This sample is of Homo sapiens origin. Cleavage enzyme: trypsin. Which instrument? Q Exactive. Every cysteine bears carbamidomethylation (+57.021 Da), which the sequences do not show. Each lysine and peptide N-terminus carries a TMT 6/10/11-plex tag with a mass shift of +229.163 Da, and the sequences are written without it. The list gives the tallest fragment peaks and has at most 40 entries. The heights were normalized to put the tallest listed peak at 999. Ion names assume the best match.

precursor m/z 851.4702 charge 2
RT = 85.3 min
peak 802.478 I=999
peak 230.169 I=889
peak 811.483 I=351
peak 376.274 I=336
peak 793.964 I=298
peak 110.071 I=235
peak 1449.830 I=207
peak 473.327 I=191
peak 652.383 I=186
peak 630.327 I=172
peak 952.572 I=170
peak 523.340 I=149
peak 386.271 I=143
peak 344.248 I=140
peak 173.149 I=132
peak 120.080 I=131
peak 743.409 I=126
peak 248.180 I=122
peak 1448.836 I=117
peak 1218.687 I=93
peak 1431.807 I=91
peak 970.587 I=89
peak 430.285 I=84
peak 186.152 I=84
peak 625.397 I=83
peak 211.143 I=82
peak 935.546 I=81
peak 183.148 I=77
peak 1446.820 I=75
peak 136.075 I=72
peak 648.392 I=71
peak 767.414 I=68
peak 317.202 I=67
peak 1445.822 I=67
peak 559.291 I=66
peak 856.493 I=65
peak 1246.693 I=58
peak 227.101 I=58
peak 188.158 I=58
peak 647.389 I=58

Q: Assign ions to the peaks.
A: 376.27: y(1) +K, 523.34: y(2) +F, 652.38: y(3) +E, 767.41: y(4) +D, 386.27: b(1) +R, 1218.69: y(9)-H3PO4, 625.40: b(4)-H3PO4, 952.57: b(7)-H3PO4, 802.48: precursor-H3PO4++, 120.08: imm(F), 230.17: intact tag

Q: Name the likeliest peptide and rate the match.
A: RLGS[Phospho]LVDEFK - high

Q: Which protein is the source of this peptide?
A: X-ray repair cross-complementing protein 6 (XRCC6, P12956), residues 517 to 526.